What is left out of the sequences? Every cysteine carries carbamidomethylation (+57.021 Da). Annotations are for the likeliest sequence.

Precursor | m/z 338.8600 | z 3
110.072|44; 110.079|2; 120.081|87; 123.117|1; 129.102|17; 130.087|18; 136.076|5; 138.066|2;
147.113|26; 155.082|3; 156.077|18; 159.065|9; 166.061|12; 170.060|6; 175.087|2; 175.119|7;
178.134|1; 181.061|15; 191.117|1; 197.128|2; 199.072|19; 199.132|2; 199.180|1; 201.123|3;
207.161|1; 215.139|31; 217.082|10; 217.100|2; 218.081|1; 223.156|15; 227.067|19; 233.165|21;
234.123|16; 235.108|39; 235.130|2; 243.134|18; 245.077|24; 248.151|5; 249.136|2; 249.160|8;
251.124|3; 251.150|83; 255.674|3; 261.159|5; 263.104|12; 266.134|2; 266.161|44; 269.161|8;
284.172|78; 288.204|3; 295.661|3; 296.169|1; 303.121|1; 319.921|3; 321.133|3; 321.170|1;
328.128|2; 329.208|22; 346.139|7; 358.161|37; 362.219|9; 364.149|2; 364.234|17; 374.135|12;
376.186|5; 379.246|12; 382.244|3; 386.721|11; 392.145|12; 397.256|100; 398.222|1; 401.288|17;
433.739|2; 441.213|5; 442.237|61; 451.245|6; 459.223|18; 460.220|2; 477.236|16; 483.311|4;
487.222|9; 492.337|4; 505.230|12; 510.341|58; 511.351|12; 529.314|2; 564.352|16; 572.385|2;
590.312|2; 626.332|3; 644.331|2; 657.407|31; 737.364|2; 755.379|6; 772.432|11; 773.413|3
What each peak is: y1 +K = 147.11 | y2 +H = 284.17 | y3 +L = 397.26 | y3^2+ = 199.13 | y4 +I = 510.34 | y4^2+ = 255.67 | y5 +F = 657.41 | y5^2+ = 329.21 | y6 +D = 772.43 | y6^2+ = 386.72 | y7^2+ +E = 451.25 | b2 +IE = 243.13 | b3 +D = 358.16 | b4 +F = 505.23 | y1-H2O = 129.10 | y1-NH3 = 130.09 | y2-H2O = 266.16 | y3-H2O = 379.25 | y7-H2O^2+ = 442.24 | b4-H2O = 487.22 | a2 = 215.14 | a4 = 477.24 | internal-ED-CO = 217.08 | internal-LH-CO = 223.16 | internal-ED-H2O = 227.07 | internal-FI-CO = 233.17 | internal-DF-CO = 235.11 | internal-ED = 245.08 | internal-LH = 251.15 | internal-FI = 261.16 | internal-DF = 263.10 | internal-ILH = 364.23 | internal-EDF-H2O = 374.14 | internal-DFI = 376.19 | internal-EDF = 392.15 | immonium H = 110.07 | immonium F = 120.08
Sequence: IEDFILHK, 0.90
PTMs: none
Species: Homo sapiens
Neutral mass: 1013.558 Da
Residues whose order the peaks leave open: none

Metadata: The biological source of the sample is Homo sapiens. Proteins were digested with trypsin. Fragmentation method: HCD.